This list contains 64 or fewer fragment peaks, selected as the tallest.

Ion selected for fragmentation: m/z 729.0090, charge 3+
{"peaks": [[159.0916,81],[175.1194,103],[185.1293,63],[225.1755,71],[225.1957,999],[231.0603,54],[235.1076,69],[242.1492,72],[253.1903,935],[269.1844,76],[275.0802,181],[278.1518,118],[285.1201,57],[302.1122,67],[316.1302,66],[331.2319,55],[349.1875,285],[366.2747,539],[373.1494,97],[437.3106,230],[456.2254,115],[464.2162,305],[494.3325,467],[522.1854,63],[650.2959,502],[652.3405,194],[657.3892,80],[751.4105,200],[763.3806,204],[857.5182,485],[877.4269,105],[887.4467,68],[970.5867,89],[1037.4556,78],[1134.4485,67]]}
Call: [+26.0157]-LLLAGYDDFNC[+57.0215]NIWDAMK, 0.90
Calculated monoisotopic mass: 2184.0020 Da; Bond coverage: 13 of 17; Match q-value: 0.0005; Protein: Guanine nucleotide-binding protein G(I)/G(S)/G(T) subunit beta-2 (Gnb2, P62880); Protein's organism: Mus musculus; Measured neutral mass: 2184.005 Da; Order not fixed by the main ion series: L1-L2, F9-N10, M17-K18
Interpreted peaks: imm. W (159.09), internal-LA (185.13), a2 (225.20), internal-DD (231.06), internal-LAG (242.15), b2 (253.19), internal-NC[+57.0215] (275.08), y2 (278.15), internal-WD (302.11), y3 (349.19), b3 (366.27), internal-WDA (373.15), b4 (437.31), y4 (464.22), b5 (494.33), y5 (650.30), b6 (657.39), y6 (763.38), y7 (877.43), b8 (887.45), y8 (1037.46)

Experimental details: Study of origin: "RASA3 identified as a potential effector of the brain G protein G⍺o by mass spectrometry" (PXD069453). Sample origin: Mus musculus. The sample: material: whole brain lysate immunoprecipitate; treatment: anti-Gαo IP, GDP; dose: 100 µM nucleotide; extract: gel plug in-gel tryptic digest. The protease here was trypsin. MS used: Q Exactive Plus.